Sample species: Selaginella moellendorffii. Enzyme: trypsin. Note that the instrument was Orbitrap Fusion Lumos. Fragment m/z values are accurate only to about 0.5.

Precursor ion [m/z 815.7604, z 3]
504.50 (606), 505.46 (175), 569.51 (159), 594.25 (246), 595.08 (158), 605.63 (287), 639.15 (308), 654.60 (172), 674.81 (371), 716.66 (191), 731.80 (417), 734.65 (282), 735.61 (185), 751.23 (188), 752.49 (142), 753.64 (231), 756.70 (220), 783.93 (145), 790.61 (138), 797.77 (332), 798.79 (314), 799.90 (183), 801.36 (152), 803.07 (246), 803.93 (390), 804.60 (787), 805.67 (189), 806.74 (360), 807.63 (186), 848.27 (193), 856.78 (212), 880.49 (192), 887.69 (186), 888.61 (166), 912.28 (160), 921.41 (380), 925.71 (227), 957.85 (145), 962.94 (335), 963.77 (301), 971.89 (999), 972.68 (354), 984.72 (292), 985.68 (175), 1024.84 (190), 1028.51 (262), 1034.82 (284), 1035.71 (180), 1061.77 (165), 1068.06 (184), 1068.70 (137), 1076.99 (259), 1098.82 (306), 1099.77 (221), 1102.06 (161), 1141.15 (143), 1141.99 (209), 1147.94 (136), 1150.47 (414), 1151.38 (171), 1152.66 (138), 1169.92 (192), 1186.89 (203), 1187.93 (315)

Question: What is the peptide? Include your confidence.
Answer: IIDAIHNGSLLEANYSETPIFK (prob. 99%)

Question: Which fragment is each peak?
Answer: 504.50 is y4 | 505.46 is y4 iso1 | 605.63 is y5 | 639.15 is b12^2+ | 674.81 is b13^2+ | 731.80 is b14^2+ | 734.65 is y6 | 806.74 is y14^2+ | 856.78 is b16^2+ | 912.28 is b17-18^2+ | 921.41 is b17^2+ | 971.89 is b18^2+ | 984.72 is y8 | 985.68 is y8 iso1 | 1034.82 is b10 | 1035.71 is b10 iso1 | 1076.99 is b20^2+ | 1098.82 is y9 | 1099.77 is y9 iso1 | 1147.94 is b11 | 1150.47 is b21^2+ | 1169.92 is y10

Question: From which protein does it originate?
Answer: phosphoenolpyruvate carboxykinase (ATP) (SELMODRAFT_142633, D8R0I2), residues 573 to 594; it is shared, with other genes numbering 1.

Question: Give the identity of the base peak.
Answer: m/z 971.89 represents b18^2+, namely the first 18 residues (IIDAIHNGSLLEANYSET), charge 2+.

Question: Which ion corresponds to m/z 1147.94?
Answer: mz=1147.94; ion=b11; description=the first 11 residues (IIDAIHNGSLL), charge 1+